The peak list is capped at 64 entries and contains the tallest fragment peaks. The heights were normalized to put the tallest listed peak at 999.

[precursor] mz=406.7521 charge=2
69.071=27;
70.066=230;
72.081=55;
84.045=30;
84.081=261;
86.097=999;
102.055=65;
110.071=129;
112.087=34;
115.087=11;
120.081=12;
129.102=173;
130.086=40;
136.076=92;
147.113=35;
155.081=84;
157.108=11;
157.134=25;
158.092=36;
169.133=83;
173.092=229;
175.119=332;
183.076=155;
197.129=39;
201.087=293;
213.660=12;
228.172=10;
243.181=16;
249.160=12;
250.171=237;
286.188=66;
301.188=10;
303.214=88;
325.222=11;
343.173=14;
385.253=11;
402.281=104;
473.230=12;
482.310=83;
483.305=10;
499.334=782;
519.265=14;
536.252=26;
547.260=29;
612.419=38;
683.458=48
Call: EALPVKR
Estimated confidence: more likely than not
Lower-ranked matches: EAIPVKR, less likely
The I/L forms fit the peaks equally well.
Explained peaks, assuming the first: [(70.066, "Imm-P"), (72.081, "Imm-V"), (84.045, "Imm-E-18"), (84.081, "Imm-K-17"), (86.097, "Imm-L/I"), (102.055, "a1"), (112.087, "Imm-R-17"), (157.108, "y1-18"), (158.092, "y1-17"), (169.133, "int PV-28"), (173.092, "a2"), (175.119, "y1"), (183.076, "b2-18"), (197.129, "int PV"), (201.087, "b2"), (228.172, "int VK"), (250.171, "y4^2"), (286.188, "y2-17"), (303.214, "y2"), (325.222, "int PVK"), (385.253, "y3-17"), (402.281, "y3"), (482.310, "y4-17"), (499.334, "y4"), (612.419, "y5"), (683.458, "y6")]

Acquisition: The sample originates from Hyphomicrobium sp. MC8b. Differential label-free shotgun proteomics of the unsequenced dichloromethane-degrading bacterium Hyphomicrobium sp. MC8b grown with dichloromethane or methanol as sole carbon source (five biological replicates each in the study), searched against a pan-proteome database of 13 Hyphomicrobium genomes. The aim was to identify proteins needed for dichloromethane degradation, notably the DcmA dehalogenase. Conditions of this sample: strain: MC8b; material: cells; medium: mineral minimal medium; time: exponential phase; genome: PRJEB40967. Peptides were produced with trypsin as the protease. Instrument: Q Exactive HF.